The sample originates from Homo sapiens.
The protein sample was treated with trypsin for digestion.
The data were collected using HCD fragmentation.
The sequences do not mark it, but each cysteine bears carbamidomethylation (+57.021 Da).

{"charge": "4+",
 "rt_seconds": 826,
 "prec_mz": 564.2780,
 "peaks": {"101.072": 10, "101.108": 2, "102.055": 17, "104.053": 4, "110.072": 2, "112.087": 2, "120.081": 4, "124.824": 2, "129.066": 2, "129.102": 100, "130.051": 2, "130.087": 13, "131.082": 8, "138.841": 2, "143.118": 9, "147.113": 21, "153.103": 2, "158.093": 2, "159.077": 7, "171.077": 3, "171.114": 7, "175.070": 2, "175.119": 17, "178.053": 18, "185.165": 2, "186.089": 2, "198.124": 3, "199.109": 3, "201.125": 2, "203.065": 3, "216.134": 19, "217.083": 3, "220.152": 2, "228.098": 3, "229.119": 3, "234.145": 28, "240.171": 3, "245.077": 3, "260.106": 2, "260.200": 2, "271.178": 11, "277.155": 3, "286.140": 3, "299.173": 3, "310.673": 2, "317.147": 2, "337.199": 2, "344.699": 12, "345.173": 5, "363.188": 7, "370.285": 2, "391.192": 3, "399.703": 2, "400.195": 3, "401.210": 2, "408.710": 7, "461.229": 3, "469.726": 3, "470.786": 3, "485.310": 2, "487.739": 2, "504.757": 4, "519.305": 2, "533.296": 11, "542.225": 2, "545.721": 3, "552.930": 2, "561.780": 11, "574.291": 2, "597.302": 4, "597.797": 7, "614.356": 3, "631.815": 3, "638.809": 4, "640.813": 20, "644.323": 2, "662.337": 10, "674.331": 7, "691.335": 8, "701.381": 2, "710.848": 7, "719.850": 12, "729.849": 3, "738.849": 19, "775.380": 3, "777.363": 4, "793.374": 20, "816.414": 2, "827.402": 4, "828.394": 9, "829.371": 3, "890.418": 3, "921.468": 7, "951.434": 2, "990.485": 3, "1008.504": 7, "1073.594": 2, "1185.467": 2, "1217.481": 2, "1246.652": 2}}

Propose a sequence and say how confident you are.
  KKIDESDGTSANSKMEGLESK (confidence 99%)

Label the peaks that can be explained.
101.108 [a1], 102.055 [imm(E)], 104.053 [imm(M)], 129.102 [b2++], 130.087 [y1-NH3], 131.082 [internal-GT-CO], 143.118 [internal-GL-CO], 147.113 [y1], 158.093 [internal-AN-CO], 159.077 [internal-GT], 171.114 [internal-GL], 175.070 [internal-SD-CO], 186.089 [internal-AN], 201.125 [internal-ID-CO], 203.065 [internal-SD], 216.134 [y2-H2O], 217.083 [internal-ES], 229.119 [internal-ID], 234.145 [y2], 240.171 [b2-NH3], 245.077 [internal-DE], 317.147 [internal-GTSA], 345.173 [y3-H2O], 363.188 [y3], 370.285 [b3], 399.703 [b7-H2O++], 400.195 [b7-NH3++], 408.710 [b7++], 461.229 [y13+++], 485.310 [b4], 487.739 [b9++], 504.757 [y9++], 533.296 [y5], 561.780 [y10++], 597.302 [y11++], 614.356 [b5], 631.815 [y12-H2O++], 640.813 [y12++], 644.323 [y6-H2O], 662.337 [y6], 674.331 [b19+++], 691.335 [y13++], 701.381 [b6], 710.848 [y14-H2O++], 719.850 [y14++], 775.380 [y7-H2O], 777.363 [y15++], 793.374 [y7], 816.414 [b7], 921.468 [y8], 990.485 [y9-H2O], 1008.504 [y9]

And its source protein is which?
Cylicin-1 (CYLC1, P35663), residues 556 to 576.

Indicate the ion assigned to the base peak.
The m/z 129.102 peak is b2++, meaning the first 2 residues (KK), charge 2+.

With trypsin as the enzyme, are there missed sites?
The enzyme failed to cut after K1, K2 and K14, giving a count of 3.